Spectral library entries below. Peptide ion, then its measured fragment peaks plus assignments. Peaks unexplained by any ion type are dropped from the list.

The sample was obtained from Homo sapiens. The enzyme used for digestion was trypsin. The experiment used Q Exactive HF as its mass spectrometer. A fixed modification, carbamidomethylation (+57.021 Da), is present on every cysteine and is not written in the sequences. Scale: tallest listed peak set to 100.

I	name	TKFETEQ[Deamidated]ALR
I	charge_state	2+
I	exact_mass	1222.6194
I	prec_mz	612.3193
|Mass|Intensity|Ion|
|-----|-----|-----|
|112.09|4.2|R-NH3 immonium|
|120.08|11.8|F immonium|
|158.09|7.1|y1-NH3|
|175.12|37.5|y1|
|185.13|3.2|internal AL|
|212.14|9.1|b2-H2O|
|213.12|3.5|b2-NH3|
|230.15|27.8|b2|
|277.12|2.6|internal FE|
|288.20|3.1|y2|
|359.24|3.7|y3|
|377.22|10.7|b3|
|488.29|5.1|y4|
|561.80|8.0|y9^2+|
|603.31|3.2|precursor-H2O^2+|
|617.33|5.2|y5|
|718.38|23.2|y6|
|847.42|33.5|y7|
|994.49|100.0|y8|
Assignment confidence: confident

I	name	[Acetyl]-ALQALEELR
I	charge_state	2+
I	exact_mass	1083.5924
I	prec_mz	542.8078
|Mass|Intensity|Ion|
|-----|-----|-----|
|157.13|7.3|internal AL-CO|
|158.09|6.2|y1-NH3|
|175.12|30.6|y1|
|185.13|5.3|internal AL|
|199.15|84.2|a2|
|200.10|4.7|internal QA|
|209.13|15.5|b2-H2O|
|227.14|17.9|b2|
|242.15|7.6|internal LQ|
|243.13|5.1|internal LE|
|259.09|4.5|internal EE|
|271.18|5.4|y2-NH3|
|288.20|26.0|y2|
|355.20|14.2|b3|
|417.25|13.2|y3|
|420.74|17.9|y7-H2O^2+|
|426.24|6.6|b4|
|528.29|4.5|y4-H2O|
|546.29|32.1|y4|
|659.38|46.0|y5|
|730.41|100.0|y6|
|840.46|12.4|y7-H2O|
|841.45|42.9|y7-NH3|
|858.47|89.6|y7|
|971.56|7.3|y8|
Assignment confidence: probable